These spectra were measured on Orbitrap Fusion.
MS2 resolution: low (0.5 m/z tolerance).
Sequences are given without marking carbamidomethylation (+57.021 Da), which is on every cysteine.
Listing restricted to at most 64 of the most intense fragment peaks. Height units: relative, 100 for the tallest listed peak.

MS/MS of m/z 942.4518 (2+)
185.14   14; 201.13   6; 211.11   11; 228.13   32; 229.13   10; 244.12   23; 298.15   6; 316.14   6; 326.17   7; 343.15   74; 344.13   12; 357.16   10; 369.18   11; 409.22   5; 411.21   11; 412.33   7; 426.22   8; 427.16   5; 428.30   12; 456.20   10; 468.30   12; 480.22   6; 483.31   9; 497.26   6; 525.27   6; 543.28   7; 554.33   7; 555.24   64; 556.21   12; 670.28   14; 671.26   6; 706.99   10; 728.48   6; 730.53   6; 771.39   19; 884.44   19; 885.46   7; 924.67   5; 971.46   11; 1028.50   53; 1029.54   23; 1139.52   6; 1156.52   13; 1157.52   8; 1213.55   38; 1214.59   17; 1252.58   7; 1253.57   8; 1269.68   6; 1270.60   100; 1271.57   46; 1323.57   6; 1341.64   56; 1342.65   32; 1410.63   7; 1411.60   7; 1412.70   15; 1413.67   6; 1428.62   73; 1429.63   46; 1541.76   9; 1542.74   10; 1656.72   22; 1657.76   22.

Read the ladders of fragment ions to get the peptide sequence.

The precursor's neutral mass is 1882.889 Da, given m/z 942.4518 and charge 2+.

y-ion ladder, read starting at the C-terminus, from H2O plus a proton (19.018):
y ion 185.14: +166.12 = a gap that this step does not resolve
y ion 411.21: +226.07 = possibly E + P, or L/I + L/I
y ion 468.30: +57.09 = G
y ion 555.24: +86.94 = S
y ion 670.28: +115.04 = D
y ion 884.44: +214.16 = possibly D + V, or L/I + T
y ion 971.46: +87.02 = S
y ion 1028.50: +57.04 = G
y ion 1156.52: +128.02 = K/Q
y ion 1213.55: +57.03 = G
y ion 1270.60: +57.05 = G
y ion 1341.64: +71.04 = A
y ion 1428.62: +86.98 = S
y ion 1541.76: +113.14 = L/I
y ion 1656.72: +114.96 = D
Difference between MH+ and the last y ion: 227.18 = possibly A + R, or K/Q + V, or L/I + N

Stepping through the b ions from the N-terminus, beginning from a proton (1.007):
b2 228.13: +227.12 = possibly A + R, or K/Q + V, or L/I + N
b3 343.15: +115.02 = D
b4 456.20: +113.05 = L/I
b5 543.28: +87.08 = S
b ion 728.48: +185.20 = possibly A + N, or G + K/Q

Sequence with mass gaps: [227.12 Da]DLSAGG(K/Q)GS[214.16 Da]DSG[226.07 Da][166.12 Da]. Leu and Ile weigh the same, so both are written L.

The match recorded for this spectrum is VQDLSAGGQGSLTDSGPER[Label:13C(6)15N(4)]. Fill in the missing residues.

- VQ: calculated 227.127, observed 227.12
- LT: calculated 214.132, observed 214.16
- PE: calculated 226.095, observed 226.07
- R[Label:13C(6)15N(4)]: calculated 166.109, observed 166.12
Calculated mass 1882.890 Da; observed 1882.889 Da.

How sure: 99%
Labelled peaks:
y13 1270.60
b3 343.15
y15 1428.62
y5 555.24
y14 1341.64
y10 1028.50
y13 isotope 1271.57
y15 isotope 1429.63
y12 1213.55
y14 isotope 1342.65
b2 228.13
y10 isotope 1029.54
y17 isotope 1657.76
y17 1656.72
y7 or y16++ 771.39
y8 884.44
y6 670.28
y1 185.14
y11 1156.52
y4 468.30
y5 isotope 556.21
a4 428.30
y9 971.46
b2-NH3 211.11
y3 411.21
b4 456.20
a17 1542.74
y16 1541.76
y13-NH3 1253.57
y11 isotope 1157.52
y15-H2O 1410.63
b3-NH3 326.17
b5 543.28
y13-H2O 1252.58
b5-H2O 525.27
y14-H2O 1323.57
y11-NH3 1139.52
b8 728.48